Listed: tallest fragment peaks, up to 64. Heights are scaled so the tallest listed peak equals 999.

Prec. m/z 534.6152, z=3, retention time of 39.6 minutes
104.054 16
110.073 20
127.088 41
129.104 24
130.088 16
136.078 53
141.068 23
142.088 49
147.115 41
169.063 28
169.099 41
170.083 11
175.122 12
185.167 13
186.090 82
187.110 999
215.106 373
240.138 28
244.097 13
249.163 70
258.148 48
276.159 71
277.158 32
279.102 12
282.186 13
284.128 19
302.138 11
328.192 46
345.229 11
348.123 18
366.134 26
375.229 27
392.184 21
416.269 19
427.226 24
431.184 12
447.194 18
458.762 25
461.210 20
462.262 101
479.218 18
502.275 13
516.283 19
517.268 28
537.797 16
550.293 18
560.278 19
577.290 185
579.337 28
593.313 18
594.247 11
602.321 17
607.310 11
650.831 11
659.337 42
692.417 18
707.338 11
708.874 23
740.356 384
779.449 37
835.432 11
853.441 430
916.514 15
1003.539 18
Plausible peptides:
1. ANVNEASHSLYAGLR [fairly high, 90%]
Modifications: none
Chemical formula: C68H108N22O23
Matched intensity: 13%
Bonds covered: 12 of 14
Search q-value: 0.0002
From protein: Threonylcarbamoyl-AMP synthase (RAK27_01250, A0AAW9JRR7)
Location: 289-303
Stretches of unproven order: A1-N2, G13-L14
Peaks accounted for: 110.073 (imm H) | 136.078 (imm Y) | 169.063 (b2-NH3) | 175.122 (y1) | 186.090 (b2) | 345.229 (y3) | 416.269 (y4) | 447.194 (b9-NH3++) | 458.762 (y8++) | 502.275 (y9++) | 537.797 (y10++) | 579.337 (y5) | 593.313 (y11-H2O++) | 602.321 (y11++) | 650.831 (y12-NH3++) | 659.337 (y12++) | 692.417 (y6) | 708.874 (y13++) | 779.449 (y7) | 916.514 (y8) | 1003.539 (y9)
Apparently also in the isolation window: DVLYDSVEK (2+, m/z 534.27): 147.115 (y1) | 215.106 (b2) | 276.159 (y2) | 328.192 (b3) | 375.229 (y3) | 462.262 (y4) | 577.290 (y5) | 740.356 (y6) | 853.441 (y7)

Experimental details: Cells lysed in 8 M urea by bead beating, reduced (DTT), alkylated (chloroacetamide), trypsin digested, desalted; nanoLC C18 50 min gradient on Q Exactive HF-X, DDA, HCD, positive mode, label-free quantification. Sample details: material: bacterial cells; medium: meat simulation medium; time: exponential growth phase. Digestion: trypsin. Instrument = Q Exactive HF-X; fragmentation = HCD.